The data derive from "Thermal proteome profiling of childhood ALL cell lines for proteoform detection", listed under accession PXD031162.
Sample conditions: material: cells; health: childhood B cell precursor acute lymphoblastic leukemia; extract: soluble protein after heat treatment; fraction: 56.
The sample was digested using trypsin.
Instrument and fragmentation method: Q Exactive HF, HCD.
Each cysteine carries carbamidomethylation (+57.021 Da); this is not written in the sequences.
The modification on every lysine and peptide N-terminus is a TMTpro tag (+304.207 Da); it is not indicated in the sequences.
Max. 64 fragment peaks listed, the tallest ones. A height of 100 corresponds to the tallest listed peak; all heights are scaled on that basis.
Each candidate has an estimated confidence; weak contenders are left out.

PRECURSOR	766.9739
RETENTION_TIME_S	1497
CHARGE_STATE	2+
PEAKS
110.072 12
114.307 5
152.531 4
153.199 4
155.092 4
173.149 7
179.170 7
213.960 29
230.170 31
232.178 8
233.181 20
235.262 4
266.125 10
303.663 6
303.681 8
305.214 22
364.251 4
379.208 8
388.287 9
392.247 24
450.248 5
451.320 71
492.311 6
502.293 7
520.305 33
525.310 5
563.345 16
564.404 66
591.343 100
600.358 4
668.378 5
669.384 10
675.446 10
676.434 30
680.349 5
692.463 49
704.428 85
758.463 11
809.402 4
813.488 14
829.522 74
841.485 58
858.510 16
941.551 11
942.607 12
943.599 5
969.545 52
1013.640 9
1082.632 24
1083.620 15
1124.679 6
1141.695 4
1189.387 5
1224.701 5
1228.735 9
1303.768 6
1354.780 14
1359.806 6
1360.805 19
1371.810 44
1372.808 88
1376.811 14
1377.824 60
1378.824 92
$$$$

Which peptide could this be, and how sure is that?
SQAIHQLK (0.99)

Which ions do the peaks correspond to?
451.320 [y(1)], 564.404 [y(2)], 692.463 [y(3)], 829.522 [y(4)], 942.607 [y(5)], 1013.640 [y(6)], 1141.695 [y(7)], 392.247 [b(1)], 520.305 [b(2)], 591.343 [b(3)], 704.428 [b(4)], 841.485 [b(5)], 969.545 [b(6)], 1082.632 [b(7)], 1124.679 [y(7)-NH3], 502.293 [b(2)-H2O], 364.251 [a(1)], 492.311 [a(2)], 563.345 [a(3)], 676.434 [a(4)], 813.488 [a(5)], 941.551 [a(6)], 758.463 [parent-NH3 2+], 266.125 [HQ internal], 379.208 [IHQ internal], 450.248 [QAIH internal], 110.072 [imm(H)], 305.214 [cleaved tag]